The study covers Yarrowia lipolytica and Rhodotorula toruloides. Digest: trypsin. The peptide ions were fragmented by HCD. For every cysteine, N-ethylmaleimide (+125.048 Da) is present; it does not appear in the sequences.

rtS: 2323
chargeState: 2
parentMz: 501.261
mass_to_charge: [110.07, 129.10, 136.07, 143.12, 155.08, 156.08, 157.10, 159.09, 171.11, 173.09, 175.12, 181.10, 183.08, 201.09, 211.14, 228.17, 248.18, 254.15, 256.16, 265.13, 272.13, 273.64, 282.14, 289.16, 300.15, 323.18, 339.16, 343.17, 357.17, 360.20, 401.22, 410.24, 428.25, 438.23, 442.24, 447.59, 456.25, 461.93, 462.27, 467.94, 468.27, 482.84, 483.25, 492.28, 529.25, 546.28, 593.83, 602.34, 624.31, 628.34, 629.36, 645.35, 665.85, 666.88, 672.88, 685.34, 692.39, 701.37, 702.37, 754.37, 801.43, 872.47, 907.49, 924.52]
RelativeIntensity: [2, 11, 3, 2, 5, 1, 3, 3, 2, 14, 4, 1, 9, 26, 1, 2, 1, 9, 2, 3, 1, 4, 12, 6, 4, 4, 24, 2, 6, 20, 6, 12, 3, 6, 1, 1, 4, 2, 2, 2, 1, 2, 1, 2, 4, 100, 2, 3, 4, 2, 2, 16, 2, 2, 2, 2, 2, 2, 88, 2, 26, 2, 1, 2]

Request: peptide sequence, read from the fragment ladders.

With a charge of 2+, the precursor at m/z 501.261 amounts to 1000.507 Da as a neutral molecule.

y series, read from the C-terminus, starting from water plus a proton (19.018):
y1 175.12: +156.10 = R
y2 289.16: +114.04 = N
y3 360.20: +71.04 = A
y4 546.28: +186.08 = W
y5 645.35: +99.07 = V
y6 702.37: +57.02 = G
y7 801.43: +99.06 = V
y8 872.47: +71.04 = A
From: last y ion; to: whole peptide (MH+); difference: 129.04 = E

The b ladder begins at 1.007 (a proton) and is read from the N-terminus:
b2 201.09: +200.08 = a gap (could be A + E, in either order)
b3 300.15: +99.06 = V
b4 357.17: +57.02 = G
b5 456.25: +99.08 = V

This spectrum was matched to EAVGVWANR, which has a computed mass of 1000.509 Da.

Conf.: 0.99
Peaks accounted for: 129.10 [VG-CO internal] | 143.12 [AV-CO internal] | 157.10 [VG internal] | 159.09 [immonium W] | 171.11 [AV internal] | 173.09 [a2] | 175.12 [y1] | 183.08 [b2-H2O] | 201.09 [b2] | 256.16 [VGV internal] | 265.13 [y4-NH3 2+] | 272.13 [y2-NH3] | 273.64 [y4 2+] | 282.14 [b3-H2O] | 289.16 [y2] | 300.15 [b3] | 323.18 [y5 2+] | 339.16 [b4-H2O] | 343.17 [y3-NH3] | 357.17 [b4] | 360.20 [y3] | 401.22 [y7 2+] | 428.25 [a5] | 438.23 [b5-H2O] | 442.24 [VGVW internal] | 456.25 [b5] | 529.25 [y4-NH3] | 546.28 [y4] | 624.31 [b6-H2O] | 645.35 [y5] | 685.34 [y6-NH3] | 702.37 [y6] | 801.43 [y7] | 872.47 [y8]